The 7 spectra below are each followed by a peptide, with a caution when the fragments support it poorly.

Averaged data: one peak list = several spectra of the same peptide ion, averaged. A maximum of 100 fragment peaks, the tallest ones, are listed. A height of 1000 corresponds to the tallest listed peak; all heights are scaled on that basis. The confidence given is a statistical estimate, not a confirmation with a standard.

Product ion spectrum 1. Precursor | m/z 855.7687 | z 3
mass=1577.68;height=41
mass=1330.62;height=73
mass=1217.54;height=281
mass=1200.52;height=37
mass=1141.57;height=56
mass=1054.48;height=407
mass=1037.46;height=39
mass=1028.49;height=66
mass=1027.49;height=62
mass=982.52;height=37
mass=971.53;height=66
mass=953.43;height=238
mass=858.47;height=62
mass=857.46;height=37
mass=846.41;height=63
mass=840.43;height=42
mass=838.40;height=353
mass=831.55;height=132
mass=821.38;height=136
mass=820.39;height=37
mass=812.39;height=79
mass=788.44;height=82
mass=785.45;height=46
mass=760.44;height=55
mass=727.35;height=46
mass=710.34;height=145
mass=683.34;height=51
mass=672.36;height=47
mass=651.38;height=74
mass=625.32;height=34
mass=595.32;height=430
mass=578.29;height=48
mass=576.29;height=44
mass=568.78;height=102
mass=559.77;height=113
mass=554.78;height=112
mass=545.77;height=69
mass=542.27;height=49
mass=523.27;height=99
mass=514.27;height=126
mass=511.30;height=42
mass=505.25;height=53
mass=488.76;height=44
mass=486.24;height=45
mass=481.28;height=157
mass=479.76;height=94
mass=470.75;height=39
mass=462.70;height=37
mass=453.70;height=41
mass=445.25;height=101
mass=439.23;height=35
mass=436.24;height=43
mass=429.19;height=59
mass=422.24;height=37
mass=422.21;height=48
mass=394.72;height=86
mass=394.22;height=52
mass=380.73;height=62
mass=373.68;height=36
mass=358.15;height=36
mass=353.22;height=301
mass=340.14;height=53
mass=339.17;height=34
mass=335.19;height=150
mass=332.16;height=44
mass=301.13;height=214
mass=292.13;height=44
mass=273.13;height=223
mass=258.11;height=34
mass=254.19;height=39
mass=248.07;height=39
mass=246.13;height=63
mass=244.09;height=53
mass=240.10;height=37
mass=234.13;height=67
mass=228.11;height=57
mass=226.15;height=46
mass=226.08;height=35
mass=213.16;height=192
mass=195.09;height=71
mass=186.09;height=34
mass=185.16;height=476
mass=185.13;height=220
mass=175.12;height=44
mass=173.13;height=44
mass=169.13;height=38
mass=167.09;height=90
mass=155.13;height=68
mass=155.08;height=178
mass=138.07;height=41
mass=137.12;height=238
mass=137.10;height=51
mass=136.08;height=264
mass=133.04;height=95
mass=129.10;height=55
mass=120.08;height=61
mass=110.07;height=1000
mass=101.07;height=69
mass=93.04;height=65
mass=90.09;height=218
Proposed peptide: HYGALQGLNKAETAEK[Label:13C(6)15N(2)]YGDEQVK[Label:13C(6)15N(2)]
P(correct): 0.99
Matched intensity: 27% | From protein: 2,3-bisphosphoglycerate-dependent phosphoglycerate mutase (gpmA, P62707) | Protein positions: 91-113 | Residues the ladder does not order: H1-Y2, Q6-G7, N9-E15, G18-D19, E20-Q21
What each peak is: y1 at 155.13; y2 at 254.19; y4 at 511.30; y6 at 683.34; y7 at 846.41; y8 at 982.52; b2 at 301.13; b3 at 358.15; b4 at 429.19; b5 at 542.27; b7 at 727.35; b8 at 840.43; y1-H2O at 137.12; b3-H2O at 340.14; a2 at 273.13; a5 at 514.27; int YGA at 292.13; int EK[Label:13C(6)15N(2)]YG at 486.24; Imm-Q at 101.07; Imm-H at 110.07; Imm-Y at 136.08

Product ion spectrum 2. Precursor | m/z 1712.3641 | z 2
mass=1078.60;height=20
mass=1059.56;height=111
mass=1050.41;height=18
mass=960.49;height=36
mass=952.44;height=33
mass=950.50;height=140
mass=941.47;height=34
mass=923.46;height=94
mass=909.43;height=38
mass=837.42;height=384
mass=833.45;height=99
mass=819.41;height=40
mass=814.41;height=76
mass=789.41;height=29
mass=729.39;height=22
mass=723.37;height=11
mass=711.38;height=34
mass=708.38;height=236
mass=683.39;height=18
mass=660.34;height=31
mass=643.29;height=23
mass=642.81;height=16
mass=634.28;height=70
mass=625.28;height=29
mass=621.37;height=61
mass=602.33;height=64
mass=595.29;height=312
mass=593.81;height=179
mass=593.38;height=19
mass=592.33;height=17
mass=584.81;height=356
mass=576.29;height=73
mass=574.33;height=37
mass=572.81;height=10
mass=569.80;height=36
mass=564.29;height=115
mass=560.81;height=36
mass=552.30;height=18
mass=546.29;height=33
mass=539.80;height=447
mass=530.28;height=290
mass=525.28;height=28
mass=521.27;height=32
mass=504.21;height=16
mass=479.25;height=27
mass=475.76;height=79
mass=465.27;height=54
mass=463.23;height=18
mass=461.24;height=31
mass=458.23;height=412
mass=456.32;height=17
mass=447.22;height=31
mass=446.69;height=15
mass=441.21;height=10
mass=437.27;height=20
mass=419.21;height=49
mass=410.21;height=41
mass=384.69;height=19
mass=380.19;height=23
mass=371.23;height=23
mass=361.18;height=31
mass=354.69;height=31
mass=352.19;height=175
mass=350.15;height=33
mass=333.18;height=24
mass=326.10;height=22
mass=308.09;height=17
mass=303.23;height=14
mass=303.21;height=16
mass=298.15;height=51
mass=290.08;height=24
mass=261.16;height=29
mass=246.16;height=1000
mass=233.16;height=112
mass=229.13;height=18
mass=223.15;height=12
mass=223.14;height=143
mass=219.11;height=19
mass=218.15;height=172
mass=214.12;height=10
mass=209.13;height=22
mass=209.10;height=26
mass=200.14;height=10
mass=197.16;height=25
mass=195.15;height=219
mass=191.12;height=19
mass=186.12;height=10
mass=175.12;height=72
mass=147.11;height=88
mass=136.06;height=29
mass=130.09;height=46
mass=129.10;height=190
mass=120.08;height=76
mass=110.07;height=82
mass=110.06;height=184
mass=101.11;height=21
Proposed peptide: T[Phospho]AEEAIFAAHLAREALGTNWLKLEIHPDAR
P(correct): 0.65
Other candidates: TAEEAIFAAHLAREALGT[Phospho]NWLKLEIHPDAR (prob. 0.25)
From protein: Thiazole synthase (thiG, P30139) | Protein positions: 74-103
What each peak is, assuming the first: y1 at 175.12; y2 at 246.16; y3 at 361.18; y4 at 458.23; y5 at 595.29; y6 at 708.38; y7 at 837.42; y8 at 950.50; y9 at 1078.60; y2-NH3 at 229.13; y4-NH3 at 441.21; y7-H2O at 819.41; int HPD at 350.15; int KLE at 371.23; int EIH at 380.19; int EAIF at 461.24; int IHPD at 463.23; Imm-K at 101.11; Imm-H at 110.07; Imm-F at 120.08

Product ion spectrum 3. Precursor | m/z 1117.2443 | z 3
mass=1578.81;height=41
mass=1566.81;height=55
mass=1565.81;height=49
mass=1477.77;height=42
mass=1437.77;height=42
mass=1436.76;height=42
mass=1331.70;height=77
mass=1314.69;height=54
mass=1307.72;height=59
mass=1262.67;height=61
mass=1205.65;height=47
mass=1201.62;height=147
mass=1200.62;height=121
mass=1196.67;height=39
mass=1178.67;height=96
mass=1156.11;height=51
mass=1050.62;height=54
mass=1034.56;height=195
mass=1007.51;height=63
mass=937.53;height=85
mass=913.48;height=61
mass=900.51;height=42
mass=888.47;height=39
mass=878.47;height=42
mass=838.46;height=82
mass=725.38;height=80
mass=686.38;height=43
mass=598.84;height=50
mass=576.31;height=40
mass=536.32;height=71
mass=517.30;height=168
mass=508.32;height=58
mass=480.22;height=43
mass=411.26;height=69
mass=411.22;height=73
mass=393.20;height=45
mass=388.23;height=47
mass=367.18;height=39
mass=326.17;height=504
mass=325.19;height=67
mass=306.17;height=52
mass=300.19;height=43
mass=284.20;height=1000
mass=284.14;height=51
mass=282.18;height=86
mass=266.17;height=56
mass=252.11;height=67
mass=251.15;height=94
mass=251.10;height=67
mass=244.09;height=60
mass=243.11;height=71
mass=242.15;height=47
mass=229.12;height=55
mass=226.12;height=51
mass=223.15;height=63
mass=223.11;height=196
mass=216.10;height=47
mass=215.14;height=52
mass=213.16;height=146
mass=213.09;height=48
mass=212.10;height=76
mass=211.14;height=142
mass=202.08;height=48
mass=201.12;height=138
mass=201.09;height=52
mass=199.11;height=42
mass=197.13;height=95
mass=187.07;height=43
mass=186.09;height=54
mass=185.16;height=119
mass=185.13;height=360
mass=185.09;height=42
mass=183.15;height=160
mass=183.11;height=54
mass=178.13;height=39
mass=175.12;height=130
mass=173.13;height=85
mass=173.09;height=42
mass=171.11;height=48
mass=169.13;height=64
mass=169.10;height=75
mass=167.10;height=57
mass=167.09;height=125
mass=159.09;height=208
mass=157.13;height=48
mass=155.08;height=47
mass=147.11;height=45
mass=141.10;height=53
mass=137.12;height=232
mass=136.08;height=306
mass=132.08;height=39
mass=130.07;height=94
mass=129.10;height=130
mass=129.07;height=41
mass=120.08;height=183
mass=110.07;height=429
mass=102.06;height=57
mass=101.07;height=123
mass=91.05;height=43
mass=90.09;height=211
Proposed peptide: LVSVHINDEPWTAWK[Label:13C(6)15N(2)]EEEGALVISNLPER[Label:13C(6)15N(4)]
P(correct): 0.99
Matched intensity: 38% | From protein: Aminopeptidase N (pepN, P04825) | Protein positions: 61-89 | Residues the ladder does not order: L1-V2, V4-H5, I6-D8, P10-K15, G19-A20, S24-L26, P27-E28
What each peak is: y1 at 185.13; y3 at 411.22; y6 at 725.38; y7 at 838.46; y8 at 937.53; y9 at 1050.62; y11 at 1178.67; y12 at 1307.72; y13 at 1436.76; y14 at 1565.81; b2 at 213.16; b3 at 300.19; b5 at 536.32; b8 at 878.47; b9 at 1007.51; y9-NH3^2+ at 517.30; b3-H2O at 282.18; a2 at 185.16; a5 at 508.32; int GAL at 242.15; int ALV at 284.20; int NLP at 325.19; int HIND at 480.22; Imm-E at 102.06; Imm-H at 110.07; Imm-W at 159.09; y13 13C at 1437.77; y14 13C at 1566.81

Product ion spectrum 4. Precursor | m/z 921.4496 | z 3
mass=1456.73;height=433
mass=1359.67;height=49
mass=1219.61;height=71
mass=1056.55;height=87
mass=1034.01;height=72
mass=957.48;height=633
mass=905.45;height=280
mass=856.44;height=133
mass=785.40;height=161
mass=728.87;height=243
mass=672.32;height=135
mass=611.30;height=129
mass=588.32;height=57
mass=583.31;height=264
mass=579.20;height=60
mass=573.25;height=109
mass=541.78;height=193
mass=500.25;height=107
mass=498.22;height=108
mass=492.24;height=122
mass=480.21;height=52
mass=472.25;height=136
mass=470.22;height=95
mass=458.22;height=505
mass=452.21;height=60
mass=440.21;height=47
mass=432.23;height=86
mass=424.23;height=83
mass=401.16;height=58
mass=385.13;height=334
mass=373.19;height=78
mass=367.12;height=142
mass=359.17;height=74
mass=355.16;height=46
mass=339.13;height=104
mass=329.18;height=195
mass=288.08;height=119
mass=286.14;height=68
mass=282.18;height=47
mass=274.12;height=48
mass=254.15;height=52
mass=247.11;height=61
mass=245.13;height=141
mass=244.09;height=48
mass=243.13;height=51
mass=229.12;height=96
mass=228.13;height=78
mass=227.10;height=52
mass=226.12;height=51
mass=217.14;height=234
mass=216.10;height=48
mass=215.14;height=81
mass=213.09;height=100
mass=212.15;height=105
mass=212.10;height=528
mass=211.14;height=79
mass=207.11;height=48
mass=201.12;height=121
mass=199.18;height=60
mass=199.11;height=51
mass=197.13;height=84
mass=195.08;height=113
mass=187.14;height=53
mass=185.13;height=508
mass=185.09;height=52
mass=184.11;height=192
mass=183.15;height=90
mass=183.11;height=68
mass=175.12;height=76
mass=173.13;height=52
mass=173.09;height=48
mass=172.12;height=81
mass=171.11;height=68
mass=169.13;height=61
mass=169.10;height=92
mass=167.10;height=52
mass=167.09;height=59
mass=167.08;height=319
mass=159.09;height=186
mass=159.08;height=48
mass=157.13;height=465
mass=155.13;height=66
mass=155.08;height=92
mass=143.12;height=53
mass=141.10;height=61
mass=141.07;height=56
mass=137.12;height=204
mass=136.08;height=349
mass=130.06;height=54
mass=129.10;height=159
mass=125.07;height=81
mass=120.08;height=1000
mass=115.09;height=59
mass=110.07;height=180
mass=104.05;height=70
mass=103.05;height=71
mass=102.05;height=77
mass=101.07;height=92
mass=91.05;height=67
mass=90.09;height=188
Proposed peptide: [Carboxymethyl]-AIFPNPNGDLLPGMYVTALVDEGSR[Carboxymethyl]
P(correct): 0.60
Other candidates: PNLFFGVTAGNM[Oxidation]DSMINRYTADRR (prob. 0.10)
What each peak is, assuming the first: b2 at 243.13; y1-NH3 at 216.10; y3-H2O at 359.17; b5-H2O at 583.31; a1 at 102.05; a2 at 215.14; Imm-M at 104.05; Imm-F at 120.08; Imm-Y at 136.08

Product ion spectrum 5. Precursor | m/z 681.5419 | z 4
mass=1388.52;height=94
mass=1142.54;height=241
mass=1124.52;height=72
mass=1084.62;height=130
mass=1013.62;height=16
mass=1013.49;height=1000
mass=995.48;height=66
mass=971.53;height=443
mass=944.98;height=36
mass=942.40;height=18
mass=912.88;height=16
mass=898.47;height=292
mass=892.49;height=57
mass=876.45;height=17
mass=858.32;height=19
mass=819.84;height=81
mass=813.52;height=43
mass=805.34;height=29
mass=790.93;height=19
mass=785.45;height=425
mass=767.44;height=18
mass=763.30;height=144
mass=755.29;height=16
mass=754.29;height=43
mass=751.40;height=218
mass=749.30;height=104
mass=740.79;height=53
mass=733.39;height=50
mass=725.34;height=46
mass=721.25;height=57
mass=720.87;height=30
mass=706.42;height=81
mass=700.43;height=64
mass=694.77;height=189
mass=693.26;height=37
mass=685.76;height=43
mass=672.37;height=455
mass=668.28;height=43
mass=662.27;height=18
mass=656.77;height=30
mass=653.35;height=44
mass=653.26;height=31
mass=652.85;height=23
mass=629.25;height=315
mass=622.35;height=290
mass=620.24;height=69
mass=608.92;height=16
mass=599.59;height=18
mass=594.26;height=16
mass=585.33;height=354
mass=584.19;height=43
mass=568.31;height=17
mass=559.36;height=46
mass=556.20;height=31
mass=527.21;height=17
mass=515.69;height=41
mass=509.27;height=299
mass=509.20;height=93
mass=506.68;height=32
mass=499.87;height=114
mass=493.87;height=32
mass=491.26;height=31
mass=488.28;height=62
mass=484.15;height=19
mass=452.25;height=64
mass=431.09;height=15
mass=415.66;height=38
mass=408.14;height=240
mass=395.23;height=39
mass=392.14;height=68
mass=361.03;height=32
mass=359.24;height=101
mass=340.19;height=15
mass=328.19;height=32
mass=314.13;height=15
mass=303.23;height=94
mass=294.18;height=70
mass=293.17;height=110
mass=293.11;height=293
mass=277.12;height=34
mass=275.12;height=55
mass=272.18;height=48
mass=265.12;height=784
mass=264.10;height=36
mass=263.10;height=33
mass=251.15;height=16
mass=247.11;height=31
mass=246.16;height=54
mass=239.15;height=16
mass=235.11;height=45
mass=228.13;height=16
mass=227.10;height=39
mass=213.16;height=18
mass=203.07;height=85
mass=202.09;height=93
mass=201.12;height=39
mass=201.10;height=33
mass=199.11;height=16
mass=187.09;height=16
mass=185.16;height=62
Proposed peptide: SDEDHHH[Phospho]GDFNMHLWLSPEIAR
P(correct): 0.99
Matched intensity: 25% | From protein: High-affinity zinc uptake system protein ZnuA (znuA, P39172) | Protein positions: 131-152 | Residues the ladder does not order: S1-D2, E3-H5, H7-H13, A21-R22
What each peak is: y2 at 246.16; y3 at 359.24; y4 at 488.28; y5 at 585.33; y5^2+ at 293.17; y6 at 672.37; y7 at 785.45; y8 at 971.53; y9 at 1084.62; b2 at 203.07; b5 at 584.19; b6 at 721.25; y5-NH3 at 568.31; y7-H2O at 767.44; a5 at 556.20; a6 at 693.26; int SPE at 314.13; int PEI at 340.19

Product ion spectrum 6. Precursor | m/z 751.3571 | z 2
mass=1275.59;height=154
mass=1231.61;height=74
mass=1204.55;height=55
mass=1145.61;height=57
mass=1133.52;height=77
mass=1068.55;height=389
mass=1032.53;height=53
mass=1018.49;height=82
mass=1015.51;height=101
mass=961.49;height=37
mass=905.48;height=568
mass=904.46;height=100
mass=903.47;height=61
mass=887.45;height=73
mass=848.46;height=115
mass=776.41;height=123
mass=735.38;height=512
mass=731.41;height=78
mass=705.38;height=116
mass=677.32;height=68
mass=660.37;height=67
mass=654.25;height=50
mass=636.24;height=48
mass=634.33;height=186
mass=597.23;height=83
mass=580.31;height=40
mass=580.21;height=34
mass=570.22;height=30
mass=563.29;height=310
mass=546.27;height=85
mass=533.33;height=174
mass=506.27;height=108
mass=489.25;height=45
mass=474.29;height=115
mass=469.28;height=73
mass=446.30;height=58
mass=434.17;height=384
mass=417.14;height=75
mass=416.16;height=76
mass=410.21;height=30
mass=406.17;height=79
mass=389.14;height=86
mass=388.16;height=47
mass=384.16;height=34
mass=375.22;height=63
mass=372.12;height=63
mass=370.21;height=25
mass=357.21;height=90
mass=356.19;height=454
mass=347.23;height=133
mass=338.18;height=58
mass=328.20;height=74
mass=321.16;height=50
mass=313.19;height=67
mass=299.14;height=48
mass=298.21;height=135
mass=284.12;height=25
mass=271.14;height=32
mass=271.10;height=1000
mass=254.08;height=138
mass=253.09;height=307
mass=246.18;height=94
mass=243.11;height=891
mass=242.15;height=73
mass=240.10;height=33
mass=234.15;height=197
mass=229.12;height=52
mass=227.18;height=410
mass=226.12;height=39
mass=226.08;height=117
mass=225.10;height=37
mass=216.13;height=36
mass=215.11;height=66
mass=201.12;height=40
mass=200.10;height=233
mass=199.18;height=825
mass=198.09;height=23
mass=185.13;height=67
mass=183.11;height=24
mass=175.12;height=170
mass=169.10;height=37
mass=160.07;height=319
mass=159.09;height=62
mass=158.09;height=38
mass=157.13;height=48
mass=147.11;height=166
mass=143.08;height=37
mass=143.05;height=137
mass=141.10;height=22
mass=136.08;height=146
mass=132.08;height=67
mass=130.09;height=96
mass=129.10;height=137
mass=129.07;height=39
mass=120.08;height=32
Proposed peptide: [Formyl]-NQYYGITAGPAYR
P(correct): 0.99
Matched intensity: 49% | From protein: Outer membrane protein X (ompX, P0A917) | Protein positions: 83-95 | Residues the ladder does not order: P10-A11
What each peak is: y1 at 175.12; y2 at 338.18; y4 at 506.27; y5 at 563.29; y6 at 634.33; y7 at 735.38; y8 at 848.46; y9 at 905.48; y10 at 1068.55; y11 at 1231.61; b1 at 143.05; b2 at 271.10; b3 at 434.17; b4 at 597.23; b5 at 654.25; y1-NH3 at 158.09; y2-NH3 at 321.16; y4-NH3 at 489.25; y5-NH3 at 546.27; b2-H2O at 253.09; b2-NH3 at 254.08; b3-H2O at 416.16; b3-NH3 at 417.14; b4-NH3 at 580.21; b5-H2O at 636.24; a2 at 243.11; a3 at 406.17; int AG at 129.07; int PA-CO at 141.10; int PA at 169.10; int AGP at 226.12; int YYG at 384.16; Imm-Y at 136.08

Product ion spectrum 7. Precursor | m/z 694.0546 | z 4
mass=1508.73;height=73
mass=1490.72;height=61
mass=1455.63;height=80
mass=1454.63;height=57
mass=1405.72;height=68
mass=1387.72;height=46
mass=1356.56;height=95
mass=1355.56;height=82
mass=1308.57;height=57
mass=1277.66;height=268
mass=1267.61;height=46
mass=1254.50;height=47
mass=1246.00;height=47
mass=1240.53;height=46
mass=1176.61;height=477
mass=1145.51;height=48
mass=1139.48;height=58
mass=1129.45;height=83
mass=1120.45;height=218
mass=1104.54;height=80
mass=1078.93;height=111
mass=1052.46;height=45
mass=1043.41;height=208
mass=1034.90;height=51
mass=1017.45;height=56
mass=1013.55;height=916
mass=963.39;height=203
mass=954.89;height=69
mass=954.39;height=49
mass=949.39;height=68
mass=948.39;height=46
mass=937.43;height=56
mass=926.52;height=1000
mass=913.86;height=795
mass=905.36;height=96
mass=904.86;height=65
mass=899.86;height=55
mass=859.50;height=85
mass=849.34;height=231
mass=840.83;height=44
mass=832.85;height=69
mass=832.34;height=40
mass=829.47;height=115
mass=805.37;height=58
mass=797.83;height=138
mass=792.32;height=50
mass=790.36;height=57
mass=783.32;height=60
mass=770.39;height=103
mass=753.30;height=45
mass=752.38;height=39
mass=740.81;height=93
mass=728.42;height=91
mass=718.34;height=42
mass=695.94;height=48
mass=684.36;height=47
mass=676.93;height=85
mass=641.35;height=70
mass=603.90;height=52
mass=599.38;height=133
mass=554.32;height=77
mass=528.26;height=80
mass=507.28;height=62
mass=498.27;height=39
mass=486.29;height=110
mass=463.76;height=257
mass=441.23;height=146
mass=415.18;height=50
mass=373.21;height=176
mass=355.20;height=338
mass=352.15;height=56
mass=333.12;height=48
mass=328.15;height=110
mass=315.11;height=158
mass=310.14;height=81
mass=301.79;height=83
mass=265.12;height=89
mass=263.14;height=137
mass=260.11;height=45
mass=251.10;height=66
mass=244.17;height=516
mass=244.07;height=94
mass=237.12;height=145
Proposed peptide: SPDQYGDNC[Carbamidomethyl]EVCGATYSPTELIEPK
P(correct): 0.99
Matched intensity: 53% | From protein: Methionine--tRNA ligase (metG, P00959) | Protein positions: 151-175 | Residues the ladder does not order: S1-V11, G13-A14, P24-K25
What each peak is: y2 at 244.17; y3 at 373.21; y4 at 486.29; y5 at 599.38; y6 at 728.42; y7 at 829.47; y8 at 926.52; y8^2+ at 463.76; y9 at 1013.55; y9^2+ at 507.28; y10 at 1176.61; y11 at 1277.66; y13 at 1405.72; y14 at 1508.73; y3-H2O at 355.20; y9-H2O^2+ at 498.27; y13-H2O at 1387.72; y14-H2O at 1490.72; int TY-CO at 237.12; int YS at 251.10; int VCG at 260.11; int TY at 265.12; int PTE-H2O at 310.14; int PTE at 328.15; int CGAT at 333.12; int TYS at 352.15; int SPTE at 415.18; int PTEL at 441.23; int PTELI at 554.32

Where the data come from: The sample originates from Escherichia coli. Fragmentation = HCD.